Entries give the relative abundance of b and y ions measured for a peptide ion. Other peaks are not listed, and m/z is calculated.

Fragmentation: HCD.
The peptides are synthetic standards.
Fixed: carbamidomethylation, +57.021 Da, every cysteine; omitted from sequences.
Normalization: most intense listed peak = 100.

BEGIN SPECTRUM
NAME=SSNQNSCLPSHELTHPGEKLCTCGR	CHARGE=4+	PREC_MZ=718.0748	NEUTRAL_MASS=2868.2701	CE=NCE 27
[175.071,15%] (b2) | [175.119,5%] (y1) | [417.173,15%] (b4) | [493.219,5%] (y4) | [531.216,9%] (b5)
[589.276,62%] (y10++) | [598.951,12%] (y15+++) | [627.961,5%] (y16+++) | [653.249,9%] (y5) | [657.806,14%] (y11++)
[660.312,90%] (y17+++) | [698.007,23%] (y18+++) | [708.330,11%] (y12++) | [751.350,28%] (y19+++) | [764.872,15%] (y13++)
[766.333,11%] (y6) | [780.361,95%] (y20+++) | [818.375,100%] (y21+++) | [829.393,11%] (y14++) | [861.062,32%] (y22+++)
[899.060,20%] (b24+++) | [899.076,20%] (y23+++) | [941.438,6%] (y16++) | [989.965,60%] (y17++) | [1177.545,7%] (y10)
END SPECTRUM

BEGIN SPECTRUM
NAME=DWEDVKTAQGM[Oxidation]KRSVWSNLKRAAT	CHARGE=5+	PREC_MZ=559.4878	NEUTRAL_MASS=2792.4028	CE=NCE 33
[120.066,35%] (y1) | [302.114,34%] (b2) | [330.214,6%] (y6++) | [418.241,13%] (y4) | [430.751,8%] (y8++)
[546.336,41%] (y5) | [555.307,16%] (y14+++) | [574.314,10%] (y15+++) | [617.000,12%] (y16+++) | [640.679,25%] (y17+++)
[659.420,12%] (y6) | [674.362,100%] (y18+++) | [717.060,31%] (y19+++) | [860.495,15%] (y8) | [860.967,18%] (y15++)
END SPECTRUM

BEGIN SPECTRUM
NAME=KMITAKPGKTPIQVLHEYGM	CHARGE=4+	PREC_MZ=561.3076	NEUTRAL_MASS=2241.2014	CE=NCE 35
[150.058,100%] (y1) | [207.080,45%] (y2) | [260.143,11%] (b2) | [370.143,10%] (y3) | [373.227,17%] (b3)
[385.230,11%] (b11+++) | [422.925,4%] (b12+++) | [465.611,4%] (b13+++) | [474.274,11%] (b4) | [478.292,11%] (b9++)
[498.634,4%] (b14+++) | [499.186,3%] (y4) | [523.941,8%] (y14+++) | [528.815,13%] (b10++) | [536.329,11%] (b15+++)
[545.312,29%] (b5) | [577.342,5%] (b11++) | [582.015,22%] (b16+++) | [593.800,2%] (y10++) | [625.029,26%] (b17+++)
[633.884,8%] (b12++) | [636.245,15%] (y5) | [661.696,4%] (y18+++) | [673.407,13%] (b6) | [679.384,3%] (b18+++)
[697.913,5%] (b13++) | [698.391,12%] (b19+++) | [705.376,4%] (y19+++) | [708.371,2%] (y12++) | [747.447,9%] (b14++)
[749.329,10%] (y6) | [785.408,21%] (y14++) | [803.989,14%] (b15++) | [848.397,10%] (y7) | [872.519,3%] (b16++)
[937.040,3%] (b17++) | [955.576,2%] (b9) | [976.456,6%] (y8) | [1186.593,7%] (y10)
END SPECTRUM

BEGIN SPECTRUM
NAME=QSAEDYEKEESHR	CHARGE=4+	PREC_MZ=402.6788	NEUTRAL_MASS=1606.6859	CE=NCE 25
[156.593,4%] (y2++) | [175.119,8%] (y1) | [200.109,12%] (y3++) | [216.098,1%] (b2) | [262.468,1%] (y6+++)
[264.630,1%] (y4++) | [305.482,1%] (y7+++) | [312.178,7%] (y2) | [329.151,1%] (y5++) | [359.837,22%] (y8+++)
[393.199,19%] (y6++) | [398.179,100%] (y9+++) | [399.210,11%] (y3) | [416.178,1%] (b4) | [441.193,4%] (y10+++)
[457.720,19%] (y7++) | [464.872,11%] (y11+++) | [478.532,2%] (b12+++) | [493.883,3%] (y12+++) | [528.253,8%] (y4)
[531.205,1%] (b5) | [539.252,23%] (y8++) | [596.765,43%] (y9++) | [657.295,12%] (y5) | [661.286,22%] (y10++)
[696.805,6%] (y11++) | [785.390,4%] (y6) | [823.310,1%] (b7) | [914.433,1%] (y7)
END SPECTRUM

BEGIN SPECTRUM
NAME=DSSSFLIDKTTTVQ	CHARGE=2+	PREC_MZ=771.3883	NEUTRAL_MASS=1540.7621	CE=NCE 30
[147.076,100%] (y1) | [203.066,12%] (b2) | [246.145,34%] (y2) | [290.098,5%] (b3) | [347.193,3%] (y3)
[377.130,7%] (b4) | [448.240,4%] (y4) | [524.199,14%] (b5) | [547.772,1%] (b10++) | [549.288,4%] (y5)
[637.283,22%] (b6) | [677.383,11%] (y6) | [750.367,10%] (b7) | [792.410,38%] (y7) | [865.394,3%] (b8)
[905.494,40%] (y8) | [993.489,4%] (b9) | [1018.578,23%] (y9) | [1094.536,7%] (b10) | [1165.646,9%] (y10)
[1195.584,4%] (b11) | [1252.678,5%] (y11) | [1296.632,6%] (b12) | [1395.700,3%] (b13)
END SPECTRUM

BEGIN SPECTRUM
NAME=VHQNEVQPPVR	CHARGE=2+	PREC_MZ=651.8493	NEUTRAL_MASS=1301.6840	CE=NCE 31
[175.119,10%] (y1) | [237.135,81%] (b2) | [365.193,20%] (b3) | [371.240,2%] (y3) | [468.293,39%] (y4)
[479.236,2%] (b4) | [596.352,10%] (y5) | [602.315,68%] (y10++) | [608.279,8%] (b5) | [695.420,18%] (y6)
[707.347,7%] (b6) | [824.462,13%] (y7) | [835.406,9%] (b7) | [938.505,45%] (y8) | [1066.564,100%] (y9)
END SPECTRUM

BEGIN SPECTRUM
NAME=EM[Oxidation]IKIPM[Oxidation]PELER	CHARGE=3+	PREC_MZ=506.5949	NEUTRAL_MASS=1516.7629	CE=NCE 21
[175.119,2%] (y1) | [277.085,4%] (b2) | [304.162,1%] (y2) | [322.174,31%] (y5++) | [364.704,1%] (b6++)
[417.246,13%] (y3) | [438.222,10%] (b7++) | [444.218,42%] (y7++) | [500.760,8%] (y8++) | [564.808,25%] (y9++)
[621.350,26%] (y10++) | [631.348,5%] (b5) | [643.341,100%] (y5) | [694.867,1%] (y11++) | [875.437,1%] (b7)
[887.429,3%] (y7)
END SPECTRUM

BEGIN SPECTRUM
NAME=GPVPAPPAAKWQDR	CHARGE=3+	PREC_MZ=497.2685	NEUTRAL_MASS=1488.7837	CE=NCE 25
[155.081,28%] (b2) | [175.119,2%] (y1) | [254.150,12%] (b3) | [351.203,1%] (b4) | [486.257,4%] (y8++)
[534.783,99%] (y9++) | [570.301,9%] (y10++) | [604.284,2%] (y4) | [618.828,100%] (y11++) | [668.362,7%] (y12++)
[732.379,1%] (y5) | [803.416,1%] (y6) | [874.453,1%] (y7) | [971.506,4%] (y8) | [1068.558,4%] (y9)
END SPECTRUM

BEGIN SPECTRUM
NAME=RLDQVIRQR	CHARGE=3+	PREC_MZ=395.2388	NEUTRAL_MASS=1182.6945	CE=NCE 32
[175.119,85%] (y1) | [270.192,9%] (b2) | [286.685,3%] (y4++) | [303.178,21%] (y2) | [336.219,4%] (y5++)
[363.219,5%] (b6++) | [385.219,81%] (b3) | [400.248,100%] (y6++) | [441.269,17%] (b7++) | [457.762,24%] (y7++)
[459.279,6%] (y3) | [505.299,8%] (b8++) | [513.278,64%] (b4) | [514.304,82%] (y8++) | [572.363,3%] (y4)
[612.346,23%] (b5) | [725.430,6%] (b6)
END SPECTRUM

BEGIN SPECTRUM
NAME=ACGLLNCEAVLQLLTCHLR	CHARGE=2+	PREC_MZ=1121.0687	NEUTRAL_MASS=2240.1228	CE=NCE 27
[175.119,26%] (y1) | [288.203,25%] (y2) | [289.096,27%] (b3) | [402.181,37%] (b4) | [425.262,19%] (y3)
[515.265,15%] (b5) | [585.293,25%] (y4) | [629.308,15%] (b6) | [686.340,66%] (y5) | [799.424,61%] (y6)
[863.940,14%] (y14++) | [912.508,46%] (y7) | [920.482,26%] (y15++) | [989.418,18%] (b9) | [1005.535,30%] (y17++)
[1040.567,56%] (y8) | [1088.486,18%] (b10) | [1153.651,100%] (y9) | [1252.719,40%] (y10) | [1323.757,26%] (y11)
[1612.830,30%] (y13) | [1726.873,48%] (y14)
END SPECTRUM